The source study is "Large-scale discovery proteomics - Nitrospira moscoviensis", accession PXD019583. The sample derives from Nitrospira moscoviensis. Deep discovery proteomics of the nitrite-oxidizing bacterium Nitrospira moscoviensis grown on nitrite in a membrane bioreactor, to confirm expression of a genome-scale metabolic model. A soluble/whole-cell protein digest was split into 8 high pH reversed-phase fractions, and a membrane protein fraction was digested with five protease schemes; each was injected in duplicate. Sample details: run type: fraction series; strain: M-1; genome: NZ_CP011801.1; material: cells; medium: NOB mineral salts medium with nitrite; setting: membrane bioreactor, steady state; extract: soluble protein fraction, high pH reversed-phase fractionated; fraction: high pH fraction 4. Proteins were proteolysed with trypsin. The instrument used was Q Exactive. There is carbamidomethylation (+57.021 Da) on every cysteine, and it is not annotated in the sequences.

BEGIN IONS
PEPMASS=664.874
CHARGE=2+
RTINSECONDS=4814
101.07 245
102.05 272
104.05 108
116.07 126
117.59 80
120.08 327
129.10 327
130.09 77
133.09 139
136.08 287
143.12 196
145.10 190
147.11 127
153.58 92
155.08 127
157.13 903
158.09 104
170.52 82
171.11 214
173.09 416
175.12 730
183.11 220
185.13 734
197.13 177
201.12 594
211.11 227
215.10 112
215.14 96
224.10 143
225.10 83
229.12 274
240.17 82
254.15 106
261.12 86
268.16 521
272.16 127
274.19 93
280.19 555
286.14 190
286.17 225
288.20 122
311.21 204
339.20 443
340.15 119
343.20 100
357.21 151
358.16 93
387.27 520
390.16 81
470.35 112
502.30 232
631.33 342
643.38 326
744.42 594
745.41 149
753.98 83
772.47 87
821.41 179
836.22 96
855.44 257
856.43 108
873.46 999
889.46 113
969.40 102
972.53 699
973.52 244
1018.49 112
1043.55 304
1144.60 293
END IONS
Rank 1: ALTAVEIEDVLR (prob. 99%)
PTMs: none; Elemental formula: C58H101N15O20; Monoisotopic mass: 1327.7347 Da; Share of listed intensity explained: 65%; Taxon: Nitrospira moscoviensis; Neutral mass: 1327.733 Da
Peaks accounted for: 102.05 (Imm-E); 143.12 (int. AV-CO); 145.10 (int. TA-CO); 155.08 (int. TA-H2O); 157.13 (a2); 158.09 (y1-NH3); 171.11 (int. AV); 173.09 (int. TA); 175.12 (y1); 185.13 (b2); 197.13 (int. LT-H2O); 201.12 (int. VE-CO); 211.11 (int. VE-H2O); 215.10 (int. DV); 215.14 (int. LT); 229.12 (int. VE); 254.15 (int. TAV-H2O); 268.16 (b3-H2O); 272.16 (int. TAV); 286.17 (b3); 288.20 (y2); 339.20 (b4-H2O); 340.15 (int. IED-H2O); 357.21 (b4); 358.16 (int. IED); 387.27 (y3); 502.30 (y4); 631.33 (y5); 744.42 (y6); 855.44 (y7-H2O); 856.43 (y7-NH3); 873.46 (y7); 972.53 (y8)